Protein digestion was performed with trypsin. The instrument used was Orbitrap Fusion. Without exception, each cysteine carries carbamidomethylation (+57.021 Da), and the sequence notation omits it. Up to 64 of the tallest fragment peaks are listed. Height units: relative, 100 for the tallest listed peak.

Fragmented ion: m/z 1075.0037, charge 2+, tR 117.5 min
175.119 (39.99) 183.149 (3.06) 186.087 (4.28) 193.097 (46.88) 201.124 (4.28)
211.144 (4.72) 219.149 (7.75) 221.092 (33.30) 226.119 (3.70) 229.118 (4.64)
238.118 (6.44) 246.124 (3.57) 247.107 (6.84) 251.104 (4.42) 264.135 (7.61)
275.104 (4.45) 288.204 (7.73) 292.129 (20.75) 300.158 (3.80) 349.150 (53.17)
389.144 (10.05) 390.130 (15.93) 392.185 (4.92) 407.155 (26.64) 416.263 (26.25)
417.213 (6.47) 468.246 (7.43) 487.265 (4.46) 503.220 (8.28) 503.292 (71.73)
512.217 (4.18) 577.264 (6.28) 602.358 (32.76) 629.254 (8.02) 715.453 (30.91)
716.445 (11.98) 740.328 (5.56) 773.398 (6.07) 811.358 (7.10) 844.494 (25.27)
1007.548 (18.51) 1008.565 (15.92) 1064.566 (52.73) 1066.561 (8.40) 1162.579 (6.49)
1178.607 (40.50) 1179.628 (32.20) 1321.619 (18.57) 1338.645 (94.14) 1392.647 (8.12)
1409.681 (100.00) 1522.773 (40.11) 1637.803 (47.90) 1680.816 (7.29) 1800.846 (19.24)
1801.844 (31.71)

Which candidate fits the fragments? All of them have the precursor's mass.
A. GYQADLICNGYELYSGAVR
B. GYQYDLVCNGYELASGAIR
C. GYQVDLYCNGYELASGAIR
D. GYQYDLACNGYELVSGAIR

D, peptide GYQYDLACNGYELVSGAIR. b and y ions that find a matching peak: 4 for A, 12 for B, 7 for C and 20 for D.

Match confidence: very strong, 99%
Ions assigned: 175.119 (y1), 193.097 (a2), 201.124 (int. DL-CO), 221.092 (b2), 229.118 (int. DL), 264.135 (int. YQ-CO), 288.204 (y2), 292.129 (int. YQ), 349.150 (b3), 407.155 (int. QYD), 416.263 (y4), 503.292 (y5), 512.217 (b4), 602.358 (y6), 715.453 (y7), 740.328 (b6), 811.358 (b7), 844.494 (y8), 1007.548 (y9), 1064.566 (y10), 1178.607 (y11), 1321.619 (y12-NH3), 1338.645 (y12), 1392.647 (y13-NH3), 1409.681 (y13), 1522.773 (y14), 1637.803 (y15), 1800.846 (y16), 1801.844 (y16 13C)